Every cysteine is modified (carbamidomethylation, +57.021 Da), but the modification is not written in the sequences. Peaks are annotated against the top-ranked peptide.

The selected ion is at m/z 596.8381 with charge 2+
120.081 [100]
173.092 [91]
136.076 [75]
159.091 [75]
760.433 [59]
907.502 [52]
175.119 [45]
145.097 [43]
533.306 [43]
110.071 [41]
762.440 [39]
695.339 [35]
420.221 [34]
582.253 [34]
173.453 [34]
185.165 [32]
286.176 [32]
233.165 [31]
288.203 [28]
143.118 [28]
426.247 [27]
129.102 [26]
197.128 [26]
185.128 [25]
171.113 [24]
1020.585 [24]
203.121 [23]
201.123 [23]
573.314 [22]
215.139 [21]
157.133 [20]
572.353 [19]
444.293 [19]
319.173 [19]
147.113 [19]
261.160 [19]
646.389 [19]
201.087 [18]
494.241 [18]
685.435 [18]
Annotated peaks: y1 175.119, y3 319.173, y4 420.221, y5 533.306, y6 646.389, y7 760.433, y8 907.502, y9 1020.585, b2 173.092, b3 286.176, a2 145.097, int(AL-CO) 157.133, int(AL) 185.128, int(LT-H2O) 197.128, int(LT) 215.139, int(LF-CO) 233.165, int(LF) 261.160, F immonium 120.081
Putative peptide: TALFNLLTGSR
Match confidence: high, 99%
Other contenders: none
Modified residues: none
Elemental formula: C53H89N15O16
Calculated monoisotopic mass: 1191.6612 Da
Explained intensity: 51%
Bond coverage: 8 of 10
Observed mass: 1191.662 Da
Order not shown by the fragments: T1-A2, G9-S10

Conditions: The proteins were cleaved with trypsin. Fragment spectra were generated by HCD and measured on Orbitrap Fusion.